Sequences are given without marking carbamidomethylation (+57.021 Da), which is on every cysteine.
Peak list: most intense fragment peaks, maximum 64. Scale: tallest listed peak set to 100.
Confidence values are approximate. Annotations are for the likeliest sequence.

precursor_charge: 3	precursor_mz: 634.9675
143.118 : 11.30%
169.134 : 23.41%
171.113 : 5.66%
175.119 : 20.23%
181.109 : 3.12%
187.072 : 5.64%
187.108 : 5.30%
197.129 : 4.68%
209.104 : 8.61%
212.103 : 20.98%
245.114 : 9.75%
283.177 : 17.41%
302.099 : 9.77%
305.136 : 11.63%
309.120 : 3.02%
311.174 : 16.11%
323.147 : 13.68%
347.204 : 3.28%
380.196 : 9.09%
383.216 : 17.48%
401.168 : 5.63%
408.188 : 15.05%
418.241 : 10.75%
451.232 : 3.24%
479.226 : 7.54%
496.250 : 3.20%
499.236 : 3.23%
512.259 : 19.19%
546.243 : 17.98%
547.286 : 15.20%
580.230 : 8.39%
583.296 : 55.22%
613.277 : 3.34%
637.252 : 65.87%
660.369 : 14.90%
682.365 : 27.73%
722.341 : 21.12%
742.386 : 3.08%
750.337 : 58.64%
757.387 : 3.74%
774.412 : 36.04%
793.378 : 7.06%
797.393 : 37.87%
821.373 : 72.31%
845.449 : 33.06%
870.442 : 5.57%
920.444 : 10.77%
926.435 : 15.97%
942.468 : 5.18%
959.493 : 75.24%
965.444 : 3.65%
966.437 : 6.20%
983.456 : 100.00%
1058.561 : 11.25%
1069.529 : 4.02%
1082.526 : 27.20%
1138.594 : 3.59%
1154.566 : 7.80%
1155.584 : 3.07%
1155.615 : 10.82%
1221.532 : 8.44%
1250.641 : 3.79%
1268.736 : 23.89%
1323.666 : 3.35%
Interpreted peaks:
m/z 175.119: y1
m/z 383.216: y3
m/z 512.259: y4
m/z 583.296: y5
m/z 682.365: y6
m/z 797.393: y7
m/z 926.435: y8
m/z 983.456: y9
m/z 1082.526: y10
m/z 1323.666: y13
m/z 209.104: b2
m/z 323.147: b3
m/z 580.230: b5
m/z 637.252: b6
m/z 750.337: b7
m/z 821.373: b8
m/z 920.444: b9
m/z 1221.532: b12
m/z 965.444: y9-18
m/z 966.437: y9-17
m/z 305.136: b3-18
m/z 181.109: a2
m/z 722.341: a7
m/z 793.378: a8
m/z 143.118: internal-GI-28
m/z 171.113: internal-GI
m/z 187.072: internal-GE
m/z 212.103: internal-NP
m/z 302.099: internal-GED
m/z 401.168: internal-VGED
m/z 499.236: internal-PCGIA
Candidate: HANPCGIAVGEDVAEAHR - 99%
Mods: only the fixed ones
Formula: C78H123N27O27S
Matched intensity: 62%
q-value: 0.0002
Organism: Streptomyces rimosus
Neutral mass: 1901.881 Da

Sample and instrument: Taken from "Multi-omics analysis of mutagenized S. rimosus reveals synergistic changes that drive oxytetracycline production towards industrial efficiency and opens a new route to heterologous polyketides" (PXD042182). Species: Streptomyces rimosus subsp. rimosus. Conditions of this sample: material: cells. The enzyme used for digestion was trypsin. Run on Q Exactive HF. Fragments with a clear isotope pattern were recalculated as singly charged ions.